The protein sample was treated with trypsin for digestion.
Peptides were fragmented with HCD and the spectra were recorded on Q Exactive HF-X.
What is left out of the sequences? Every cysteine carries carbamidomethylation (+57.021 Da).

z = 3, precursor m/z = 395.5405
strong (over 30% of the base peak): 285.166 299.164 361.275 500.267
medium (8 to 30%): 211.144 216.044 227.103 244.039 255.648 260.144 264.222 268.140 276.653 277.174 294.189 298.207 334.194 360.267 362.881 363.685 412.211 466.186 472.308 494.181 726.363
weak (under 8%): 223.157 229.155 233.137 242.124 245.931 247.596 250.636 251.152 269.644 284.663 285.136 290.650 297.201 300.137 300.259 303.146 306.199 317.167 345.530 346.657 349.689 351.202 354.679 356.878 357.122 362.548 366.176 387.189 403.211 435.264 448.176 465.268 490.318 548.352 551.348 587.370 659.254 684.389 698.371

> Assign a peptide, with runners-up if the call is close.
NR[Label:13C(6)]GPS[Phospho]PEPLK[Label:2H(4)] - secure, 99%

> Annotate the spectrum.
| m/z | ion |
|---|---|
| 264.222 | y2 |
| 361.275 | y3 |
| 490.318 | y4 |
| 587.370 | y5 |
| 294.189 | y5(2+) |
| 277.174 | b2 |
| 334.194 | b3 |
| 472.308 | y4-H2O |
| 260.144 | b2-NH3 |
| 317.167 | b3-NH3 |
| 500.267 | b5-H3PO4 |
| 250.636 | b5-H3PO4(2+) |
| 299.164 | b6-H3PO4(2+) |
| 726.363 | b7-H3PO4 |
| 363.685 | b7-H3PO4(2+) |
| 412.211 | b8-H3PO4(2+) |
| 306.199 | a3 |
| 362.881 | precursor-H3PO4(3+) |
| 211.144 | int PL |
| 227.103 | int PE |

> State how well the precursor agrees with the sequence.
The theoretical m/z is 395.5405, which gives an error of +0.1 ppm.

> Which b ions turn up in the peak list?
b2 and b3.